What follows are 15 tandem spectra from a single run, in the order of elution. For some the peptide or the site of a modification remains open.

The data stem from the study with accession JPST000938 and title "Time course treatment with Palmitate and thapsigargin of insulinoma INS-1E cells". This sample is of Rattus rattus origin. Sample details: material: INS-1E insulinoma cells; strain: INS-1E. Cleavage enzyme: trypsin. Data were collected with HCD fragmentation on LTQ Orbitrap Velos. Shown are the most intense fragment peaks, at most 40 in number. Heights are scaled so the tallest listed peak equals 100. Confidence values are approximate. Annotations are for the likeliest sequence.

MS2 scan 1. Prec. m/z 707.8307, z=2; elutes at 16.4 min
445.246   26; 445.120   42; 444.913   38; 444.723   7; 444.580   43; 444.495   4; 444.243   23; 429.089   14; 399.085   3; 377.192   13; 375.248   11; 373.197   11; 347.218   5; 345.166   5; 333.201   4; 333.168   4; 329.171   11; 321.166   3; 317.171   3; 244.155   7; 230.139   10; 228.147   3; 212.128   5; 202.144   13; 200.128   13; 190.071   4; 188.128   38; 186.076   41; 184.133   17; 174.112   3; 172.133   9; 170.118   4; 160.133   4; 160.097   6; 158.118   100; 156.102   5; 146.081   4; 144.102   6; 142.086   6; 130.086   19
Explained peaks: none made
Peptide call: unassigned

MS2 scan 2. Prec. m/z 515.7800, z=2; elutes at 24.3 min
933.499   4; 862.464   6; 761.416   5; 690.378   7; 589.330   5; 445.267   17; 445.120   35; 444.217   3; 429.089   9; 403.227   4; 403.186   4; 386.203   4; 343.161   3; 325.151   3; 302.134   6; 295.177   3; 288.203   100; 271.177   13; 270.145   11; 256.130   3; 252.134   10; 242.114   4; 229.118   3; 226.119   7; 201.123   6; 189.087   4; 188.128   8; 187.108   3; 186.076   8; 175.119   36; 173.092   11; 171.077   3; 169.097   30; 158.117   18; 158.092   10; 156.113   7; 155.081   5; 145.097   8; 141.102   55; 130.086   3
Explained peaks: none made
Peptide call: unidentified

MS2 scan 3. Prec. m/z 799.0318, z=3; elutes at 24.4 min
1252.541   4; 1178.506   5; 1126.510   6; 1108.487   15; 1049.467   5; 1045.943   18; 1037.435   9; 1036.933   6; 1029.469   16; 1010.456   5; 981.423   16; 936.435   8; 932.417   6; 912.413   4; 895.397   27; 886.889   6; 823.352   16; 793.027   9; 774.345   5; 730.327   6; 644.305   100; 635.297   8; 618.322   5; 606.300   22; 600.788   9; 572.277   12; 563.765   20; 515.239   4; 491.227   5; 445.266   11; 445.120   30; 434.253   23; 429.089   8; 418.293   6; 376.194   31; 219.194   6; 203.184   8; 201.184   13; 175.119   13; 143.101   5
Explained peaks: 175.119: y1, 376.194: y3, 434.253: b1, 491.227: y4, 515.239: y10-NH3(2+), 563.765: y11-NH3(2+), 572.277: y11(2+), 600.788: y12(2+), 606.300: b3, 635.297: y13-H2O(2+), 644.305: y13(2+), 730.327: y15(2+), 774.345: y7-NH3, 793.027: prec-H2O(3+), 823.352: b5, 886.889: y18-NH3(2+), 895.397: y18(2+), 932.417: y9-NH3, 936.435: b6, 981.423: y20(2+), 1010.456: b18(2+), 1029.469: y10-NH3, 1108.487: b8, 1126.510: y11-NH3, 1252.541: b10
Peptide call: [+304.2054]-EGDC[+57.0215]GLGDSGPPGTSGRDNSR (0.99)
Monoisotopic mass: 2394.0773 Da | Precursor error: -1.5 ppm | Backbone bonds with an ion: 10 of 20

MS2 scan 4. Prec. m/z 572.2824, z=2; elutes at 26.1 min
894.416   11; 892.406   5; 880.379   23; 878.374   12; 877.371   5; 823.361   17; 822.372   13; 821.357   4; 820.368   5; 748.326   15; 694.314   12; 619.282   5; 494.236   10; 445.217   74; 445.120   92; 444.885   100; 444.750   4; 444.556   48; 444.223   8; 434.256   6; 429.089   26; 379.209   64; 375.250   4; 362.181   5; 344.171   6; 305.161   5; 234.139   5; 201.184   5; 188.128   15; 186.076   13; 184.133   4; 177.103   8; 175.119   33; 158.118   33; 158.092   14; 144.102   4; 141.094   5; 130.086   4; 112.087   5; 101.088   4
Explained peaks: none made
Peptide call: no confident match

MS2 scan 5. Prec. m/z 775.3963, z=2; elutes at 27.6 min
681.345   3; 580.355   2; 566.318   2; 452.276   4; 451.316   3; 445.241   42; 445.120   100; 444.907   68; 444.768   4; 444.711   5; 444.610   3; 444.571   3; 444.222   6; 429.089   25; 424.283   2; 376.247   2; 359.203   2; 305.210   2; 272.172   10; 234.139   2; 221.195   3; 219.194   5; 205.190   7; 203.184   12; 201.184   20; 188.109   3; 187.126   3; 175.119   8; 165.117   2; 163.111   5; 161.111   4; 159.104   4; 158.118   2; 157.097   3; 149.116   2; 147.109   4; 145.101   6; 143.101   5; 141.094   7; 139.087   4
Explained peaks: none made
Peptide call: no confident match

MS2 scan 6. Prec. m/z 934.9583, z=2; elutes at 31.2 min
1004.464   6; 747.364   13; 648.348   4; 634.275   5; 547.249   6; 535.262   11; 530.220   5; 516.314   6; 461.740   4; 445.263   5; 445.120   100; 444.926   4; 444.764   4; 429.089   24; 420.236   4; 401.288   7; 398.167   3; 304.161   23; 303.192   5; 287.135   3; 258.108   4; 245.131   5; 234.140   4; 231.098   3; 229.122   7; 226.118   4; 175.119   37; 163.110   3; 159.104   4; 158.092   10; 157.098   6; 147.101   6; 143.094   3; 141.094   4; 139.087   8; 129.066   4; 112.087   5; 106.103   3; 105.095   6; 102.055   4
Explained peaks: none made
Peptide call: unidentified

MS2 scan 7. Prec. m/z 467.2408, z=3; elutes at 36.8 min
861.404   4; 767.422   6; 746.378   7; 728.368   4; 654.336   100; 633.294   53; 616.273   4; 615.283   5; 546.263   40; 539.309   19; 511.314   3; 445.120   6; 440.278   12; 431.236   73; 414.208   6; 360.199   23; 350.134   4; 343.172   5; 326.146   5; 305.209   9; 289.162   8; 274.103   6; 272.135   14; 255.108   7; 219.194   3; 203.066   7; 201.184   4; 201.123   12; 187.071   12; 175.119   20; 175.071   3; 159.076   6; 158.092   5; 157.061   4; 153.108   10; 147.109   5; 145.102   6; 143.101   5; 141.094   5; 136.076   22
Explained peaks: 136.076: immonium Y, 158.092: y1-NH3, 159.076: AD-CO internal, 175.071: SD-CO internal, 175.119: y1, 187.071: AD internal, 201.123: LS internal, 203.066: SD internal, 272.135: y2-NH3, 274.103: SDA internal, 289.162: y2, 305.209: cleaved tag, 343.172: y3-NH3, 360.199: y3, 414.208: y4-NH3, 431.236: y4, 440.278: a1, 511.314: a2, 539.309: b2, 546.263: y5, 615.283: y6-H2O, 616.273: y6-NH3, 633.294: y6, 654.336: b3, 728.368: y7-H2O, 746.378: y7, 767.422: b4, 861.404: y8
Peptide call: [+304.2054]-YADLSDAANR (0.99)
Monoisotopic mass: 1398.7046 Da | Precursor error: -2.9 ppm | Backbone bonds with an ion: 8 of 9

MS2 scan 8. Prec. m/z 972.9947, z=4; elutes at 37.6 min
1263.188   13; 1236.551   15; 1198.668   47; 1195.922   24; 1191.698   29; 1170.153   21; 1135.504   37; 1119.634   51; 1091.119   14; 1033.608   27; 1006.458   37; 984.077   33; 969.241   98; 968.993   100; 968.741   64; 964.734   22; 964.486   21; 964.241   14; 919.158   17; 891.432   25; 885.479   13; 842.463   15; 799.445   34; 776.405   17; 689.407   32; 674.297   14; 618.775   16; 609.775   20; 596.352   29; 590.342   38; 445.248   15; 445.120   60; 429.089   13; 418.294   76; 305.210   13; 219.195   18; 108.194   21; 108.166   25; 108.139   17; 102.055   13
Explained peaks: none made
Peptide call: unassigned

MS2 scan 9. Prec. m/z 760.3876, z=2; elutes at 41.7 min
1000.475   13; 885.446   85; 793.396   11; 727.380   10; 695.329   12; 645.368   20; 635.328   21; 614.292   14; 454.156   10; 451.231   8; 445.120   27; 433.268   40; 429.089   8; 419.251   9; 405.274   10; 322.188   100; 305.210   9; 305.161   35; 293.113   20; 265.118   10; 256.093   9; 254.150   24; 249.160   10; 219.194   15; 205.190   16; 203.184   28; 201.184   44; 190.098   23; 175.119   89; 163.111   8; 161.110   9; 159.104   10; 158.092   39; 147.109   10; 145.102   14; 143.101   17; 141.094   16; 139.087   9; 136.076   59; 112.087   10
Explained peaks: 112.087: immonium R-NH3, 136.076: immonium Y, 158.092: y1-NH3, 175.119: y1, 265.118: YE-CO internal, 293.113: YE internal, 305.161: y2-NH3, 305.210: cleaved tag, 322.188: y2, 405.274: a1, 433.268: b1, 451.231: y3, 614.292: y4, 635.328: b3, 727.380: y5, 793.396: b5, 885.446: y7, 1000.475: y8
Peptide call: [+304.2054]-QSDGTLYEFR (0.99)
Monoisotopic mass: 1518.7621 Da | Precursor error: -1.0 ppm | Backbone bonds with an ion: 8 of 9

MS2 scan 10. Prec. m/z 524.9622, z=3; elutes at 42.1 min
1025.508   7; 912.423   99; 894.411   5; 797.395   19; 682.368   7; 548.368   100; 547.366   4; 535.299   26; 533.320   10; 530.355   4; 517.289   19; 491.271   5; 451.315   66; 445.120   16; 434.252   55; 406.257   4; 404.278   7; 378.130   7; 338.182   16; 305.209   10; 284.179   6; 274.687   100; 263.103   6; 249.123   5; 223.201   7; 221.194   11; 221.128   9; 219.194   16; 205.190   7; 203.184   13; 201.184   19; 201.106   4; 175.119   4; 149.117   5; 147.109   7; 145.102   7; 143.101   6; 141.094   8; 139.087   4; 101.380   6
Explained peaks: 221.128: TF-CO internal, 249.123: TF internal, 263.103: FD internal, 274.687: y2(2+), 305.209: cleaved tag, 378.130: FDD internal, 406.257: a1, 434.252: b1, 451.315: y1, 517.289: b2-H2O, 530.355: y2-H2O, 535.299: b2, 548.368: y2, 682.368: b3, 797.395: b4, 894.411: b5-H2O, 912.423: b5, 1025.508: b6
Peptide call: [+304.2054]-ETFDDLPK[+304.2054] (0.98)
Monoisotopic mass: 1571.8656 Da | Precursor error: -0.6 ppm | Backbone bonds with an ion: 7 of 7

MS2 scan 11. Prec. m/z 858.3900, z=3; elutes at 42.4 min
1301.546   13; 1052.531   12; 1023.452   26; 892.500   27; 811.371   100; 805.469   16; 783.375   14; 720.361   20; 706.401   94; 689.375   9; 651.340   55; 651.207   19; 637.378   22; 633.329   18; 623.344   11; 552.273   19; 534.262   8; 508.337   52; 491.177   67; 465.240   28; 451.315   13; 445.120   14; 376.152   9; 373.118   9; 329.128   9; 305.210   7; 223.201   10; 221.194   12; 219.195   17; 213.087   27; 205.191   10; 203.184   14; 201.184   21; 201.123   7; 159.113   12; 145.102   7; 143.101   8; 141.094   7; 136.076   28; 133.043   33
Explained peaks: none made
Peptide call: no confident match

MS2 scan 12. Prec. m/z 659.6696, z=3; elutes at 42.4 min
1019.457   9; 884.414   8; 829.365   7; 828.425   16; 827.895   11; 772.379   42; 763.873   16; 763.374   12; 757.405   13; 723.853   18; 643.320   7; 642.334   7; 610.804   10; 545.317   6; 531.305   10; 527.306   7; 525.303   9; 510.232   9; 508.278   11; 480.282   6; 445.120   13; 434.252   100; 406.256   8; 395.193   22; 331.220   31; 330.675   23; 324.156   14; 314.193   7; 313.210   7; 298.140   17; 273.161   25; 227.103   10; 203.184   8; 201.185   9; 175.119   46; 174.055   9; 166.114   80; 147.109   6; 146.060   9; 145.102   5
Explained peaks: none made
Peptide call: unassigned

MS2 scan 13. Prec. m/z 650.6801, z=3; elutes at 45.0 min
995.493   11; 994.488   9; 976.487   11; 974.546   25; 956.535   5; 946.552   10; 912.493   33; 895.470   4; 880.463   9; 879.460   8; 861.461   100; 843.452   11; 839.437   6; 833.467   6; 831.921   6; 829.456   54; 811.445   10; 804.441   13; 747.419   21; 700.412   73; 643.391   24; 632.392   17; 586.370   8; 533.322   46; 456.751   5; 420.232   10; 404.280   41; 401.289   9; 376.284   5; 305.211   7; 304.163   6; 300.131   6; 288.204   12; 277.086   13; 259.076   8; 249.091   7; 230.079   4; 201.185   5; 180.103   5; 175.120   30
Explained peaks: 175.120: y1, 230.079: DGG internal, 249.091: M[+15.9949]E-CO internal, 259.076: M[+15.9949]E-H2O internal, 277.086: M[+15.9949]E internal, 288.204: y2, 300.131: GGGQ internal, 305.211: cleaved tag, 376.284: a1, 401.289: y3, 404.280: b1, 533.322: b2, 586.370: y5, 632.392: b3, 643.391: y6, 700.412: y7, 747.419: b4, 804.441: b5, 811.445: y8-H2O, 829.456: y8, 833.467: a6, 843.452: b6-H2O, 861.461: b6, 912.493: y9-CH4SO, 946.552: a7, 956.535: b7-H2O, 974.546: b7, 976.487: y9
Peptide call: [+304.2054]-VEVDGGIM[+15.9949]EGGGQILR (0.99)
Monoisotopic mass: 1949.0195 Da | Precursor error: -0.5 ppm | Backbone bonds with an ion: 14 of 15

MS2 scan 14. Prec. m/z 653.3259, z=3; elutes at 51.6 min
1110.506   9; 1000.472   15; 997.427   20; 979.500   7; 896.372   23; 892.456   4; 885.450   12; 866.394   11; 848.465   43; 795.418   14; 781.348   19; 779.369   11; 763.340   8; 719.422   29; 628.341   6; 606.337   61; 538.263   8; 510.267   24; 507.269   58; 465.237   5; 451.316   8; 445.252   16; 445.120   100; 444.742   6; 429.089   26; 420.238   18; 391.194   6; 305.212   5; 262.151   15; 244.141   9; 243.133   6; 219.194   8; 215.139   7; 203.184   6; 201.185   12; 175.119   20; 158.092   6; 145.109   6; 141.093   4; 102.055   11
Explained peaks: none made
Peptide call: none found

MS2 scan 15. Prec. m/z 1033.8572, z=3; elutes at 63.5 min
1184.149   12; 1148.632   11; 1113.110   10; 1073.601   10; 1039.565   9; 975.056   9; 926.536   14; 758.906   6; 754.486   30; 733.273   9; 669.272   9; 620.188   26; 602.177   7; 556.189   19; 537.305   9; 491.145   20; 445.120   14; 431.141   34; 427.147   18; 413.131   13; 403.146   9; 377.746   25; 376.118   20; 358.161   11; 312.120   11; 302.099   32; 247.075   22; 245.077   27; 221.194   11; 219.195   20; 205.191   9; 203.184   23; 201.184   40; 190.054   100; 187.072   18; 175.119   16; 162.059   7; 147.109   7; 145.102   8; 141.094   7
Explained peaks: 162.059: a1, 175.119: y1, 187.072: GE internal, 190.054: b1, 245.077: ED internal, 247.075: b2, 302.099: GED internal, 312.120: b3-CH4SO, 358.161: DEL internal, 376.118: b3, 377.746: y3(2+), 427.147: b4-CH4SO, 431.141: GEDE internal, 491.145: b4, 537.305: y6(2+), 556.189: b5-CH4SO, 602.177: b5-H2O, 620.188: b5, 669.272: b6-CH4SO, 733.273: b6, 754.486: y3, 758.906: y10(2+), 926.536: y5, 975.056: y11(2+), 1073.601: y6, 1113.110: y13(2+), 1148.632: y14(2+), 1184.149: y15(2+)
Peptide call: [+42.0106]-M[+15.9949]GEDELAAFEK[+304.2054]SINEFGDK[+304.2054]FR (0.99)
Monoisotopic mass: 3098.5480 Da | Precursor error: +0.6 ppm | Backbone bonds with an ion: 14 of 20